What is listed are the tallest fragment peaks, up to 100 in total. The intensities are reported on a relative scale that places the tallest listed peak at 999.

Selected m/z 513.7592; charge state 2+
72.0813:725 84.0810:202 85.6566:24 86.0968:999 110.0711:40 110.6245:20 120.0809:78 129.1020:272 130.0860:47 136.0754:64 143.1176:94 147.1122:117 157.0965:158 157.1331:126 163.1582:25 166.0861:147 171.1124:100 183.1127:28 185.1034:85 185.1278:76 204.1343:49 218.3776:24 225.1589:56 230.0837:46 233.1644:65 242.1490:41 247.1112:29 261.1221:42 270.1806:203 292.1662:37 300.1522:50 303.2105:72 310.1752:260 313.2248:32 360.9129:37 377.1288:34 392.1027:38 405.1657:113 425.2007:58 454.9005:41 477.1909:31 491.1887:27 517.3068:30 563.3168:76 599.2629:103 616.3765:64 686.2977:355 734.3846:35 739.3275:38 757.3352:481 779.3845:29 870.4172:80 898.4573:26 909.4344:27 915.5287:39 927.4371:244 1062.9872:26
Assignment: VGLASSSDYK - secure, 99%
Modifications: none
Calculated mass: 1025.5029 Da
Precursor error: +0.9 ppm
Share of listed intensity explained: 76%
Source protein: Phosphoglycolate phosphatase (BATR1942_02215, A0ABN3Z614)
Location: 104-113
Precursor neutral mass: 1025.504 Da
Order not fixed by the main ion series: none
Peaks accounted for: immonium V 72.08, immonium K-NH3 84.08, immonium L/I 86.10, a2 129.10, y1-NH3 130.09, immonium Y 136.08, internal-GL-CO 143.12, y1 147.11, b2 157.10, internal-LA-CO 157.13, internal-GL 171.11, internal-LA 185.13, internal-GLA 242.15, b3 270.18, y2-H2O 292.17, y2 310.18, internal-SSSD 377.13, y3 425.20, y5 599.26, y6 686.30, y7-H2O 739.33, y7 757.34, y8 870.42, y9-H2O 909.43, y9 927.44

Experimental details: The sample was sourced from Bacillus atrophaeus ATCC 9372. Conditions of this sample: strain: ATCC 9372; material: spores; extract: SDS-PAGE single band, trypsin digest. The peptides come from proteins digested with trypsin. Recorded on Q Exactive HF.